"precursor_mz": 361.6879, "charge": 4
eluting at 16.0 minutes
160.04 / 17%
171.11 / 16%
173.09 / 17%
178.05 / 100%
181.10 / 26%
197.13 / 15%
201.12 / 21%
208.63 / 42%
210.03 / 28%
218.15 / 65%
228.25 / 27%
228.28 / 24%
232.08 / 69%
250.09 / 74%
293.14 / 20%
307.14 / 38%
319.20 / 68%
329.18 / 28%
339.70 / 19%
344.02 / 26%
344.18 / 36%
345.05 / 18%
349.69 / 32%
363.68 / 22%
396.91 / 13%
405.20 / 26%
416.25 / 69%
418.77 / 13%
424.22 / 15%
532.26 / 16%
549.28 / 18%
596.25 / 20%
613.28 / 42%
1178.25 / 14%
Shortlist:
* KM(ox)HAEITNSPTAK [0.90]
Chemical formula: C60H102N18O21S; Calculated monoisotopic mass: 1442.7188 Da; Explained intensity: 45%; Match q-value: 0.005; Neutral mass: 1442.722 Da
Explained peaks:
| m/z | ion |
|---|---|
| 218.15 | y2 |
| 319.20 | y3 |
| 416.25 | y4 |
| 208.63 | y4^2 |
| 613.28 | b5 |
| 307.14 | b5^2 |
| 363.68 | b6^2 |
| 201.12 | y2-NH3 |
| 549.28 | b5-CH4SO |
| 596.25 | b5-NH3 |
| 405.20 | b7-H2O^2 |
| 329.18 | internal ITN |
| 344.18 | internal EIT |

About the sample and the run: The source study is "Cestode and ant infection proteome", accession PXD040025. Sample organism: Temnothorax nylanderi. Enzyme used for proteolysis: trypsin. Instrument used: Q Exactive HF. Fragmentation used: HCD.